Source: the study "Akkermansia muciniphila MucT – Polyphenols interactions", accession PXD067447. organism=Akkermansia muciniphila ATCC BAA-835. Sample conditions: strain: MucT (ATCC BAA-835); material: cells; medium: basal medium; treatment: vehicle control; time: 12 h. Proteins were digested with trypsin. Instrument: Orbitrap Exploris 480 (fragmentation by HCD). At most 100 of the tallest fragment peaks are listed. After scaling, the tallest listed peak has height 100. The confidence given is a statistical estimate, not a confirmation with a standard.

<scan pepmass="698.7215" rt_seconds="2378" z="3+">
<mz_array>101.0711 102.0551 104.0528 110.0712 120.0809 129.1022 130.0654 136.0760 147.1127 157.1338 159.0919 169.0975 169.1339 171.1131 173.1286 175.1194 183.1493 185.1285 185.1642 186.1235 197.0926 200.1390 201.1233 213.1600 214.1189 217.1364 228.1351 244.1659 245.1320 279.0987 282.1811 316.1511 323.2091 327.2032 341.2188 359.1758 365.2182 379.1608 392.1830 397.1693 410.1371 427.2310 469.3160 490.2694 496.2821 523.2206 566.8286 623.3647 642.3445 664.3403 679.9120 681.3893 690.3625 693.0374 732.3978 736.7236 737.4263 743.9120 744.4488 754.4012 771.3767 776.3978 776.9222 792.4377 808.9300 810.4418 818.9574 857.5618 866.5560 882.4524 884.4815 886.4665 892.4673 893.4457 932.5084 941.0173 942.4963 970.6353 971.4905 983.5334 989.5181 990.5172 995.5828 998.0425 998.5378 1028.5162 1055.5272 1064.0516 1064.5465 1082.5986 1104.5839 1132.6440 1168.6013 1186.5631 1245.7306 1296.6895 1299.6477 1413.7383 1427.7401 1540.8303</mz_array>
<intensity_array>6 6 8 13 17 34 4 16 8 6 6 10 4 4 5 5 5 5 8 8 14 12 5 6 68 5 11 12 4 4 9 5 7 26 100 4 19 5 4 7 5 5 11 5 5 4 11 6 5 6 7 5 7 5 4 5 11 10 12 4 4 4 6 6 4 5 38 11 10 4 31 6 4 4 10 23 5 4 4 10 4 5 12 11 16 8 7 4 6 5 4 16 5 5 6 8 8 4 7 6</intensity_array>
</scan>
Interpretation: VNLMYDILHEGNIIKPPK
Estimated confidence: almost certain, 99%
Modifications: none; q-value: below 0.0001; Source protein: site-specific DNA-methyltransferase (adenine-specific) (Amuc_1521, B2ULF5); Species: Akkermansia muciniphila; Precursor neutral mass: 2093.143 Da
Identified fragments: y1 = 147.1127, y2 = 244.1659, y3 = 341.2188, y3²⁺ = 171.1131, y4 = 469.3160, y9 = 995.5828, y10 = 1132.6440, y10²⁺ = 566.8286, y11 = 1245.7306, y11²⁺ = 623.3647, y12²⁺ = 679.9120, y13²⁺ = 737.4263, y14²⁺ = 818.9574, y15²⁺ = 884.4815, y16²⁺ = 941.0173, y17²⁺ = 998.0425, b2 = 214.1189, b3 = 327.2032, y1-H2O = 129.1022, y3-H2O = 323.2091, y14-NH3²⁺ = 810.4418, y16-NH3²⁺ = 932.5084, b2-NH3 = 197.0926, a2 = 186.1235, p-NH3³⁺ = 693.0374, int. NL-CO = 200.1390, int. LM-CO = 217.1364, int. NL = 228.1351, int. LM = 245.1320, int. YD = 279.0987, int. NLM = 359.1758, int. YDI = 392.1830, int. MYD = 410.1371, int. LMYD = 523.2206, E immonium = 102.0551, M immonium = 104.0528, H immonium = 110.0712, Y immonium = 136.0760, y17²⁺ M+1 = 998.5378